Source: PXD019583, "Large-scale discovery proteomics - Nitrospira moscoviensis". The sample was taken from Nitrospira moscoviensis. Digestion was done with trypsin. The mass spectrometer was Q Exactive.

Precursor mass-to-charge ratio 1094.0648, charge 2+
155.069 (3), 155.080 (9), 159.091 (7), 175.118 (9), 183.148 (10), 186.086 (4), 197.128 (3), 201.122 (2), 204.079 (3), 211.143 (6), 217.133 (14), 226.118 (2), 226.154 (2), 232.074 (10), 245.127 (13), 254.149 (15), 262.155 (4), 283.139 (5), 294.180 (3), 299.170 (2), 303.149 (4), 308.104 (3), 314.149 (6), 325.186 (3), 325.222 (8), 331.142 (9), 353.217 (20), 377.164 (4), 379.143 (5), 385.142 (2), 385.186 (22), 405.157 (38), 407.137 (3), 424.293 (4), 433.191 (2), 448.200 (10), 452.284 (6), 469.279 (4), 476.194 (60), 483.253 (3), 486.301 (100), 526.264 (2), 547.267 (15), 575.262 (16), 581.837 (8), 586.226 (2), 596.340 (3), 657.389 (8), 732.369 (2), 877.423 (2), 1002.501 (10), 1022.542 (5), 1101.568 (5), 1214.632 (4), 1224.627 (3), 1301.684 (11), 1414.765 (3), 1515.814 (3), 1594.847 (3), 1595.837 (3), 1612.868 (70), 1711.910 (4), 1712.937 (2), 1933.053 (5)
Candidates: {"PFC(+57.02)AVPTLSLVGNVMDPITR": "99%"}
Mods: carbamidomethylation on C3; Chemical formula: C97H159N25O28S2; Calculated monoisotopic mass: 2186.1228 Da; Precursor mass error: -3.5 ppm; Share of listed intensity explained: 70%; Bonds covered: 12 of 19; Measured neutral mass: 2186.115 Da
Peak annotations:
* 175.12 = y1
* 486.30 = y4
* 732.37 = y6
* 1002.50 = y9
* 1101.57 = y10
* 1301.68 = y12
* 1414.77 = y13
* 1515.81 = y14
* 1612.87 = y15
* 245.13 = b2
* 405.16 = b3
* 476.19 = b4
* 575.26 = b5
* 469.28 = y4-NH3
* 1594.85 = y15-H2O
* 1595.84 = y15-NH3
* 217.13 = a2
* 377.16 = a3
* 448.20 = a4
* 547.27 = a5
* 183.15 = int. PI-CO
* 197.13 = int. VP
* 201.12 = int. LS
* 204.08 = int. C(+57.02)A-CO
* 211.14 = int. PI
* 232.07 = int. C(+57.02)A
* 308.10 = int. FC(+57.02)
* 331.14 = int. C(+57.02)AV
* 379.14 = int. FC(+57.02)A